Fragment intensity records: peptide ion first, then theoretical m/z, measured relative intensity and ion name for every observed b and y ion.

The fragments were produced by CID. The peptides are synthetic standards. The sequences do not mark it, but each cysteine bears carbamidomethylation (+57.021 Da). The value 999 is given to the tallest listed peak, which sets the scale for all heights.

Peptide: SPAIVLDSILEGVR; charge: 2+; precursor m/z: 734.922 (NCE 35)
(1294.7253, 261) = b13, (1213.7151, 130) = y11, (1195.6569, 87) = b12, (1138.6354, 261) = b11, (1100.6310, 912) = y10
(1009.5928, 217) = b10, (1001.5626, 999) = y9, (896.5088, 174) = b9, (888.4785, 869) = y8, (783.4247, 87) = b8
(773.4516, 348) = y7, (696.3926, 217) = b7, (691.4061, 43) = y13(2+), (686.4196, 174) = y6, (581.3657, 304) = b6
(573.3355, 478) = y5, (468.2816, 348) = b5, (460.2514, 391) = y4, (369.2133, 261) = b4, (331.2088, 261) = y3
(256.1292, 174) = b3

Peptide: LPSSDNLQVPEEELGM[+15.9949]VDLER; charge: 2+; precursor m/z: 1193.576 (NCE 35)
(1969.9059, 20) = b18, (1886.9164, 30) = y16, (1854.8790, 10) = b17, (1772.8735, 20) = y15, (1659.7894, 50) = y14
(1551.7537, 20) = b14, (1531.7308, 150) = y13, (1438.6697, 20) = b13, (1432.6625, 999) = y12, (1335.6096, 10) = y11
(1309.6271, 10) = b12, (1206.5671, 20) = y10, (1180.5845, 10) = b11, (1137.0337, 30) = y20(2+), (1077.5245, 50) = y9
(954.4891, 240) = b9, (948.4819, 40) = y8, (855.4207, 40) = b8, (835.3978, 60) = y7, (778.3763, 10) = y6
(727.3621, 50) = b7, (631.3409, 30) = y5, (614.2780, 40) = b6, (532.2725, 30) = y4, (500.2351, 20) = b5
(417.2456, 40) = y3

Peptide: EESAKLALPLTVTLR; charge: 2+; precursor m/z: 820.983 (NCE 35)
(1466.8464, 40) = b14, (1382.8729, 20) = y13, (1295.8409, 10) = y12, (1252.7147, 20) = b12, (1224.8038, 70) = y11
(1153.6464, 10) = b11, (1096.7089, 559) = y10, (1052.5986, 20) = b10, (983.6248, 839) = y9, (939.5146, 40) = b9
(912.5877, 460) = y8, (842.4618, 220) = b8, (799.5036, 999) = y7, (756.4614, 130) = y14(2+), (733.9269, 10) = b14(2+)
(729.3777, 180) = b7, (702.4509, 20) = y6, (691.9401, 80) = y13(2+), (658.3406, 220) = b6, (648.4241, 30) = y12(2+)
(612.9055, 110) = y11(2+), (589.3668, 40) = y5, (577.3268, 20) = b11(2+), (545.2566, 50) = b5, (488.3191, 20) = y4
(417.1616, 30) = b4, (400.2554, 30) = y7(2+), (389.2507, 20) = y3

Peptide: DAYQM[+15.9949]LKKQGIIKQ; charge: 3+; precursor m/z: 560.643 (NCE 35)
(994.5026, 40) = b8, (866.4077, 20) = b7, (814.5145, 20) = y7, (782.9476, 10) = y13(2+), (767.4265, 999) = b13(2+)
(747.4291, 504) = y12(2+), (738.3127, 101) = b6, (703.3790, 141) = b12(2+), (686.4196, 40) = y6, (665.8974, 202) = y11(2+)
(646.8370, 40) = b11(2+), (625.2286, 81) = b5, (601.8681, 101) = y10(2+), (590.2950, 20) = b10(2+), (528.3504, 111) = y9(2+)
(501.3395, 81) = y4, (497.7549, 20) = b8(2+), (478.1932, 20) = b4, (471.8084, 40) = y8(2+), (407.7609, 111) = y7(2+)
(388.2554, 40) = y3, (350.1347, 40) = b3, (343.7134, 20) = y6(2+), (275.1714, 61) = y2, (187.0713, 30) = b2